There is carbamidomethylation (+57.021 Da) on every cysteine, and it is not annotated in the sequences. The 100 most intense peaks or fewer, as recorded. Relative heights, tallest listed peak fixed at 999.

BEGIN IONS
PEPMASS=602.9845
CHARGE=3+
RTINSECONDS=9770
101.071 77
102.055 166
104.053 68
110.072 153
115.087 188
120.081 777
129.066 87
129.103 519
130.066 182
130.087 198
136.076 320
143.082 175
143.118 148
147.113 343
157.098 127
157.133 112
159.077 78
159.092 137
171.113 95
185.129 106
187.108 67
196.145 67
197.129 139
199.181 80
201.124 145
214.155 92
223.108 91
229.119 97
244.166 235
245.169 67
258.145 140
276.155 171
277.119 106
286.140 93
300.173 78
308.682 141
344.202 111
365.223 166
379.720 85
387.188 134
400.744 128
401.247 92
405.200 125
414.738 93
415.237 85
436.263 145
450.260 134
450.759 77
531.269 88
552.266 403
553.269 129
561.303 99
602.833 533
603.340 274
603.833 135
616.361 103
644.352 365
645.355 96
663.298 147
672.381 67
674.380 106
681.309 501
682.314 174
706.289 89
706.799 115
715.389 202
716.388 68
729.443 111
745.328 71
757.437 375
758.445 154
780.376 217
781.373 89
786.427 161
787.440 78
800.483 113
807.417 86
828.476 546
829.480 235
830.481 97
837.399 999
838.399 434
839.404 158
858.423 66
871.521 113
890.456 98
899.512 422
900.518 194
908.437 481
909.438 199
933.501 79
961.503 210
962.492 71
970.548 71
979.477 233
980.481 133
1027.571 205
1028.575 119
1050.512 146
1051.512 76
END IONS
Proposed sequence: STRWLLAAAGVEFEEK
Confidence in the match: high
PTMs: none
Mass error: +0.3 ppm
Intensity explained: 70%
Cleavages seen: 12 of 15
Observed mass: 1805.932 Da
Labelled peaks:
internal AG-CO: 101.071
imm E: 102.055
internal AA-CO: 115.087
imm F: 120.081
internal AG: 129.066
y1-H2O: 129.103
y1-NH3: 130.087
internal AA: 143.082
y1: 147.113
internal GV: 157.098
internal LA-CO: 157.133
imm W: 159.092
internal LA: 185.129
internal VE-CO: 201.124
internal VE: 229.119
y2-H2O: 258.145
y2: 276.155
internal EF: 277.119
internal GVE: 286.140
internal WL: 300.173
y3-H2O: 387.188
y3: 405.200
b7^2: 414.738
b7^2 13C: 415.237
b8^2: 450.260
b8^2 13C: 450.759
b4: 531.269
y4: 552.266
y4 13C: 553.269
a5: 616.361
b5: 644.352
b5 13C: 645.355
y5-H2O: 663.298
y5: 681.309
y5 13C: 682.314
a6: 729.443
b6: 757.437
b6 13C: 758.445
y6: 780.376
y6 13C: 781.373
a7: 800.483
b7: 828.476
b7 13C: 829.480
b7 13C2: 830.481
y7: 837.399
y7 13C: 838.399
y7 13C2: 839.404
a8: 871.521
b8: 899.512
b8 13C: 900.518
y8: 908.437
y8 13C: 909.438
b9: 970.548
y9: 979.477
y9 13C: 980.481
b10: 1027.571
b10 13C: 1028.575
y10: 1050.512
y10 13C: 1051.512

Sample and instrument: Species sampled: Homo sapiens. Conditions of this sample: method: Q Exactive, LC-MS/MS. Which fragmentation method? HCD.